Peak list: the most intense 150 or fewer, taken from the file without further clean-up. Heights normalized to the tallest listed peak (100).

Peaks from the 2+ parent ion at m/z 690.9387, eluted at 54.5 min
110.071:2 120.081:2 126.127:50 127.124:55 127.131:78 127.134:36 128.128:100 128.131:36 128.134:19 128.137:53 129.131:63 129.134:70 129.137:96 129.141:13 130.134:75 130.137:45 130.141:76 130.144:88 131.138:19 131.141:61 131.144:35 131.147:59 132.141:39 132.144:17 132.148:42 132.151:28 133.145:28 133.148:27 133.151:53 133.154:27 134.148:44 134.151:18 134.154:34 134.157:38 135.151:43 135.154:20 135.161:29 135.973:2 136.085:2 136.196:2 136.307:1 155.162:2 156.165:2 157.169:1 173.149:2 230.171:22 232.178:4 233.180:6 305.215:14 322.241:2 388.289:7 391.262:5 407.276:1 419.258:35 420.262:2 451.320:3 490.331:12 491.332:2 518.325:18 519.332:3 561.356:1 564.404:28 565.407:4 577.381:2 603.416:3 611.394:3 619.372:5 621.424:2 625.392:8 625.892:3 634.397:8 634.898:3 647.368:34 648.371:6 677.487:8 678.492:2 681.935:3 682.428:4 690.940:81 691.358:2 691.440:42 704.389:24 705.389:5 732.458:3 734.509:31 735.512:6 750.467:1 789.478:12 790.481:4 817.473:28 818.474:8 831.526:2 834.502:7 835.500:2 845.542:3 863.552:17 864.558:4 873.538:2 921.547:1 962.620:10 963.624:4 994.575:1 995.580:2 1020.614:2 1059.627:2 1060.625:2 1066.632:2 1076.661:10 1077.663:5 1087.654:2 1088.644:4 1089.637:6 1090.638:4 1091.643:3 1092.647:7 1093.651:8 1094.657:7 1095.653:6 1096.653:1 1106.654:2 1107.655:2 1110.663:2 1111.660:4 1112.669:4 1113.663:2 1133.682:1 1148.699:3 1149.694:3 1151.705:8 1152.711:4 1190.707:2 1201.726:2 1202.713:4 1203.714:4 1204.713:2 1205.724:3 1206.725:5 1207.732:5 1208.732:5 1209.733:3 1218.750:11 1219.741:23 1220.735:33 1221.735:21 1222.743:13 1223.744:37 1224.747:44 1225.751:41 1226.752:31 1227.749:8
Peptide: [+304.2071]-NVEGLK[+304.2071]L
Reliability: high
PTMs: a TMTpro tag on the N-terminus and a TMTpro tag on K6
Formula: C50[13C]14H111N11[15N]4O17
Monoisotopic mass: 1379.8633 Da
Precursor mass error: -0.4 ppm
Intensity explained: 80%
Cleavages seen: 6 of 6
Protein: Protein LTV1 homolog (LTV1, Q96GA3)
Order not fixed by the main ion series: none
Interpreted peaks: 126.127: tag reporter, 127.124: tag reporter, 127.131: tag reporter, 127.134: tag reporter, 128.128: tag reporter, 128.131: tag reporter, 128.134: tag reporter, 128.137: tag reporter, 129.131: tag reporter, 129.134: tag reporter, 129.137: tag reporter, 129.141: tag reporter, 130.134: tag reporter, 130.137: tag reporter, 130.141: tag reporter, 130.144: tag reporter, 131.138: tag reporter, 131.141: tag reporter, 131.144: tag reporter, 131.147: tag reporter, 132.141: tag reporter, 132.144: tag reporter, 132.148: tag reporter, 132.151: tag reporter, 133.145: tag reporter, 133.148: tag reporter, 133.151: tag reporter, 133.154: tag reporter, 134.148: tag reporter, 134.151: tag reporter, 134.154: tag reporter, 134.157: tag reporter, 135.151: tag reporter, 135.154: tag reporter, 135.161: tag reporter, 305.215: intact tag, 391.262: a1, 419.258: b1, 420.262: b1 13C, 490.331: a2, 491.332: a2 13C, 518.325: b2, 519.332: b2 13C, 564.404: y2, 565.407: y2 13C, 603.416: int. GLK[+304.2071], 619.372: a3, 625.392: b6 2+, 625.892: b6 2+ 13C, 647.368: b3, 648.371: b3 13C, 677.487: y3, 678.492: y3 13C, 681.935: prec-H2O 2+, 682.428: prec-NH3 2+, 690.940: prec 2+, 691.440: prec 2+ 13C, 704.389: b4, 705.389: b4 13C, 732.458: int. EGLK[+304.2071], 734.509: y4, 735.512: y4 13C, 789.478: a5, 790.481: a5 13C, 817.473: b5, 818.474: b5 13C, 845.542: y5-H2O, 863.552: y5, 864.558: y5 13C, 962.620: y6, 963.624: y6 13C

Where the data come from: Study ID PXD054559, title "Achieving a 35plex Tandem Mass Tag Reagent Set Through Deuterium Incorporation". Origin (species): Homo sapiens. Enzyme: trypsin. These are HCD spectra.